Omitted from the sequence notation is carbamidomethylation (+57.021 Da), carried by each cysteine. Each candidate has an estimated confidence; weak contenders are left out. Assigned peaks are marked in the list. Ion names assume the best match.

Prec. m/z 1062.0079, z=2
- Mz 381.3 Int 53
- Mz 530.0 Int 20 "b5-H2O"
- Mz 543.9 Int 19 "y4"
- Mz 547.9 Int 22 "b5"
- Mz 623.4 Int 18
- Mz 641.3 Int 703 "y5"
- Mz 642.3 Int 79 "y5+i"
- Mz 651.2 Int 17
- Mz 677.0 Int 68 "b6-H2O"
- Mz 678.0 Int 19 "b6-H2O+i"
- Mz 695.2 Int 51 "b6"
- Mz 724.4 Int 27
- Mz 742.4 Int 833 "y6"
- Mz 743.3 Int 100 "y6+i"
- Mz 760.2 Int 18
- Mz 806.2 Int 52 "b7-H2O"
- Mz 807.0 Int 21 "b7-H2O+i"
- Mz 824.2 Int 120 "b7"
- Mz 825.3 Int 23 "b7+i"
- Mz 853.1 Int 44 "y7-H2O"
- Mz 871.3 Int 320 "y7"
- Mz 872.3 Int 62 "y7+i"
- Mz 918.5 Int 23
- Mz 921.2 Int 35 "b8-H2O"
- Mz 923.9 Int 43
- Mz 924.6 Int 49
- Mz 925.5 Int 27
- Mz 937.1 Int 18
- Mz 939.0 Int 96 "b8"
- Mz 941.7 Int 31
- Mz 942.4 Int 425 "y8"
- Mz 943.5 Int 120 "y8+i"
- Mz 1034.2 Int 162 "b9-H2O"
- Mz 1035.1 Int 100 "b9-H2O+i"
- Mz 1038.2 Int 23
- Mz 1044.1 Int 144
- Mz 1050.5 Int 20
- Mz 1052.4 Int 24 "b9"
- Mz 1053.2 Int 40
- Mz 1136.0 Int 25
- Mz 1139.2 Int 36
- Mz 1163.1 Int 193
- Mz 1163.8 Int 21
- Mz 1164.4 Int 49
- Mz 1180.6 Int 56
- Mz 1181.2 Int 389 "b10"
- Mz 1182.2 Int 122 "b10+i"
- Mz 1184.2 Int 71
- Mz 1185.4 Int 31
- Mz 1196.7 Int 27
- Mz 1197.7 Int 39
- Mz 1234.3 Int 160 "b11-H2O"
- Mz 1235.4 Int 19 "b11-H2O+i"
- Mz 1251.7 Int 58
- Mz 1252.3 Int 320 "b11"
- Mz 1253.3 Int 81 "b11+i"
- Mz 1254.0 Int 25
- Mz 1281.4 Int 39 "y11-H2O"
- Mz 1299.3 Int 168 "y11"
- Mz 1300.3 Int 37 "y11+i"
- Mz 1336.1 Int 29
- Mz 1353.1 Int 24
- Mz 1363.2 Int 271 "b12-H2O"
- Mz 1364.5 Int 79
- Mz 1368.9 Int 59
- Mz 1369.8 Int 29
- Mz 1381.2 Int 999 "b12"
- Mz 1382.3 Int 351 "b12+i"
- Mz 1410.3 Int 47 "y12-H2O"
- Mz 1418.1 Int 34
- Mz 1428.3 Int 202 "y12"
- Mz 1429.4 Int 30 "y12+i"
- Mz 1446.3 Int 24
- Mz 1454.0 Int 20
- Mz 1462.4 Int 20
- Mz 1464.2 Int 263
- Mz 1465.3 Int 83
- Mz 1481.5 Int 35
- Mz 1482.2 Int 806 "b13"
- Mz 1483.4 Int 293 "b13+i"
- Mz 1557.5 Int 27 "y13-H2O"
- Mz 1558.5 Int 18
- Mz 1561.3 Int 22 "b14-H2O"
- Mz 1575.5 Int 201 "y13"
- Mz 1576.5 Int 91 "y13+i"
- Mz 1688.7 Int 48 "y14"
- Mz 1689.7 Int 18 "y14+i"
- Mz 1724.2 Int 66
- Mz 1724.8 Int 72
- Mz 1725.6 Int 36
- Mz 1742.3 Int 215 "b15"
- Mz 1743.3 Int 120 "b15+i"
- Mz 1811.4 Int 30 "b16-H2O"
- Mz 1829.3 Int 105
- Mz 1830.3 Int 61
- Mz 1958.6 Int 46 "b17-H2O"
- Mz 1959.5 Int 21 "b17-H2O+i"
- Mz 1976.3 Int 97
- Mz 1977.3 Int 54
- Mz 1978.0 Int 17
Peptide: GTEFLFEDLEAETPYSFK
Confidence: probable
Formula: C99H139N19O33
Calculated monoisotopic mass: 2121.9783 Da
Mass error: +10.8 ppm
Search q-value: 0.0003
Protein match: Glycoside hydrolase family 31 (Amuc_1008, B2UQU9)
Location: 905-922
Neutral mass: 2122.001 Da
Stretches of unproven order: G1-F4, S16-K18

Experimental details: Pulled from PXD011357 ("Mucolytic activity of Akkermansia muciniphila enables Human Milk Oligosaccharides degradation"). Organism(s): Akkermansia muciniphila ATCC BAA-835. The study asks whether Akkermansia muciniphila can grow on human milk and degrade human milk oligosaccharides using its mucin-degrading enzymes. Label-free proteomics compared cells grown in basal medium with purified mucin (15 h) against cells grown with 10% human milk (48 h), with 4 biological replicates each and each gel lane cut into three slices. Sample conditions: strain: Muc T (ATCC BAA-835); material: cells; genotype: wild type; medium: basal medium with 0.5% purified mucin; time: 15 h. Digestion: trypsin. Spectra were acquired by CID fragmentation; the instrument was LTQ Orbitrap. Expect fragment mass errors of up to 0.5 m/z.